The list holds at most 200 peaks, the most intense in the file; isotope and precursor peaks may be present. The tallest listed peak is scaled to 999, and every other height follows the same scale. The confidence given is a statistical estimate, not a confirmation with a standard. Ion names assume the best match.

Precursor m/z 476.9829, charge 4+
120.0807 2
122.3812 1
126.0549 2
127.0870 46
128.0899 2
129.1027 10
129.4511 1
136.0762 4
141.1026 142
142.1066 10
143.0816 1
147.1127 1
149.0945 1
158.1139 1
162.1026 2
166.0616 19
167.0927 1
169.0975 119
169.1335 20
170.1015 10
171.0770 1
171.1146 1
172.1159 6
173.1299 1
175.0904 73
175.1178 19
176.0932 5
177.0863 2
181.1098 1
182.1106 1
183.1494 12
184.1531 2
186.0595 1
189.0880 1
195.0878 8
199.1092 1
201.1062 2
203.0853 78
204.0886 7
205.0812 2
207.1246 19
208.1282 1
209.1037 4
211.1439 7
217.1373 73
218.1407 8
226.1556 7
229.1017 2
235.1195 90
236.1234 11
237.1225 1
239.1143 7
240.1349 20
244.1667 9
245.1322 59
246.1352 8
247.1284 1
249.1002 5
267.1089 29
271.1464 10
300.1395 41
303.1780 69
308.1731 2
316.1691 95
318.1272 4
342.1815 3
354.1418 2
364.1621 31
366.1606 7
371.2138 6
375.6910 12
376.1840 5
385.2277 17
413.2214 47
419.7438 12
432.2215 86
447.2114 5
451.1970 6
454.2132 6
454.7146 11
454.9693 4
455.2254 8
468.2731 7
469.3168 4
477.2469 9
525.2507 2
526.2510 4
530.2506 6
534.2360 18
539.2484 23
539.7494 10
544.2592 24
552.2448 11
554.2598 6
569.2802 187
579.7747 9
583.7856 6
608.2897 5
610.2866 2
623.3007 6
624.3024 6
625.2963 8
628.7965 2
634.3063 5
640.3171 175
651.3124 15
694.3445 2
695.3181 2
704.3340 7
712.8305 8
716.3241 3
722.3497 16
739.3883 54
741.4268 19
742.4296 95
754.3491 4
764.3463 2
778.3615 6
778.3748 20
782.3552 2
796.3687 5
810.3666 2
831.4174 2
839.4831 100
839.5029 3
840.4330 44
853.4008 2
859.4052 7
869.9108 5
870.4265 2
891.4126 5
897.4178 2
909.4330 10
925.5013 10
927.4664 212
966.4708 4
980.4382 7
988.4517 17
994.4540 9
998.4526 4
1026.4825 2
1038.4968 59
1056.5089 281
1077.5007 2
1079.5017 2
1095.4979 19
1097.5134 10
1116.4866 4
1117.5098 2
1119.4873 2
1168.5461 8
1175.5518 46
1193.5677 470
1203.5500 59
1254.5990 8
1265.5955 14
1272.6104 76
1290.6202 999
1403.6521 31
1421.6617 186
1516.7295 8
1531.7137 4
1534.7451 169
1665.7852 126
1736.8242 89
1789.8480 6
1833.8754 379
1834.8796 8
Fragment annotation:
m/z 1290.6202: y11
m/z 1193.5677: y10
m/z 1833.8754: y16
m/z 1056.5089: y9
m/z 927.4664: y8
m/z 569.2802: y4
m/z 1421.6617: y12
m/z 640.3171: y5
m/z 1534.7451: y13
m/z 141.1026: a2
m/z 1665.7852: y14
m/z 169.0975: b2
m/z 316.1691: int. AML
m/z 235.1195: int. PH
m/z 1736.8242: y15
m/z 432.2215: y3
m/z 203.0853: int. AM
m/z 1272.6104: y11-18
m/z 217.1373: int. ML-28
m/z 175.0904: int. AM-28
m/z 303.1780: y2
m/z 1038.4968: y9-18
m/z 245.1322: int. ML
m/z 739.3883: y6
m/z 413.2214: int. PAML
m/z 1175.5518: y10-18
m/z 840.4330: y7
m/z 300.1395: int. PAM
m/z 364.1621: int. PHE
m/z 1403.6521: y12-18
m/z 267.1089: int. HE
m/z 544.2592: int. PAMLM
m/z 240.1349: b3
m/z 207.1246: int. PH-28
m/z 175.1178: y1
m/z 651.3124: int. PHESTV
m/z 1265.5955: b12
m/z 236.1234: int. PH M+1
m/z 552.2448: int. PHEST
m/z 170.1015: b2 M+1
m/z 142.1066: a2 M+1
m/z 1834.8796: y16 M+1
m/z 1516.7295: y13-18
m/z 218.1407: int. ML-28 M+1
m/z 246.1352: int. ML M+1
m/z 366.1606: int. MPH
m/z 204.0886: int. AM M+1
m/z 239.1143: int. HE-28
m/z 451.1970: int. PHES
m/z 176.0932: int. AM-28 M+1
m/z 249.1002: int. HE-18
m/z 447.2114: int. AMLM
m/z 209.1037: int. AH
m/z 318.1272: int. EST
m/z 308.1731: int. VAH
m/z 354.1418: int. HES
m/z 201.1062: int. MP-28
m/z 694.3445: b7-18
m/z 229.1017: int. MP
m/z 171.0770: int. ST-18
m/z 189.0880: int. ST
m/z 181.1098: int. AH-28
m/z 171.1146: int. VA
m/z 208.1282: int. PH-28 M+1
Candidates:
  APAMLMPHESTVAHEQR (0.99)
Elemental formula: C80H129N25O25S2; Monoisotopic mass: 1903.9033 Da; Precursor error: -0.4 ppm; Matched intensity: 84%; Bond coverage: 16 of 16; Observed mass: 1903.902 Da

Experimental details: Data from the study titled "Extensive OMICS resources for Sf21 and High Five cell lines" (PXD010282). The study's record names Spodoptera frugiperda and Trichoplusia ni. Experimental condition: strain: High Five; material: cells; extract: tryptic peptides, high pH reversed-phase prefractionated; method: MaxQuant Andromeda peak list, HCD FTMS. enzyme=trypsin. Fragment m/z values are singly charged equivalents where a charge could be assigned, and as recorded otherwise.